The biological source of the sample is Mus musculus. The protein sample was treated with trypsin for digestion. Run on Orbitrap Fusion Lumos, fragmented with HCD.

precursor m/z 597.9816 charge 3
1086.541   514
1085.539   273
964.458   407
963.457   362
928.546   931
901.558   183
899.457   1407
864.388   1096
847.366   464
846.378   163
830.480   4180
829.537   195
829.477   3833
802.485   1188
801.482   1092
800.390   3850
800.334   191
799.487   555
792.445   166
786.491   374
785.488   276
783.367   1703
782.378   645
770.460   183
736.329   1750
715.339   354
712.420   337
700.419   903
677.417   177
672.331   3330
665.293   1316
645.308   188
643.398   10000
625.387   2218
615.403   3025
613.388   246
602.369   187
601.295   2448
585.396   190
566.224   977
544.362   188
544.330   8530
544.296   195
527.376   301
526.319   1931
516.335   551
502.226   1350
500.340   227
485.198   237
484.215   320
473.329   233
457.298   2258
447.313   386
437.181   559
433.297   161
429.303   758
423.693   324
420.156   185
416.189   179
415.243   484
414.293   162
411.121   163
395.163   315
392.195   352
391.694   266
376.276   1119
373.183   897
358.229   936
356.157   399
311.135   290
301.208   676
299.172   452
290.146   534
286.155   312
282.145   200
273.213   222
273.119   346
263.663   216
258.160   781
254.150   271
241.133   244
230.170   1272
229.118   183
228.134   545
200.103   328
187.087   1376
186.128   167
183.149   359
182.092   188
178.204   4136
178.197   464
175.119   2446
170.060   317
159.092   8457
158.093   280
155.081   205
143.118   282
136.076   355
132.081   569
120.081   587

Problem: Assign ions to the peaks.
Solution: {"158.093": "y1-NH3", "159.092": "imm W", "175.119": "y1", "200.103": "int. QA", "228.134": "int. VQ", "229.118": "int. VE", "230.170": "cleaved tag", "258.160": "int. VW-CO", "273.119": "y2-NH3", "273.213": "a1", "286.155": "int. VW", "290.146": "y2", "299.172": "int. VQA", "301.208": "b1", "358.229": "b2", "373.183": "y3-CH4SO", "420.156": "y3-NH3", "423.693": "y7-H2O++", "429.303": "a3", "437.181": "y3", "457.298": "b3", "502.226": "y4-CH4SO", "516.335": "a4", "526.319": "b4-H2O", "544.330": "b4", "566.224": "y4", "601.295": "y5-CH4SO", "615.403": "a5", "625.387": "b5-H2O", "643.398": "b5", "665.293": "y5", "672.331": "y6-CH4SO", "736.329": "y6", "800.390": "y7-CH4SO", "801.482": "a6", "829.477": "b6", "846.378": "y7-H2O", "847.366": "y7-NH3", "864.388": "y7", "899.457": "y8-CH4SO", "928.546": "b7", "963.457": "y8", "964.458": "y8 13C", "1085.539": "y9-CH4SO"}

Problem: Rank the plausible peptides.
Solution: (+229.16)-AGVSVWVQAVEM(+15.99)DR
Probability correct: 0.99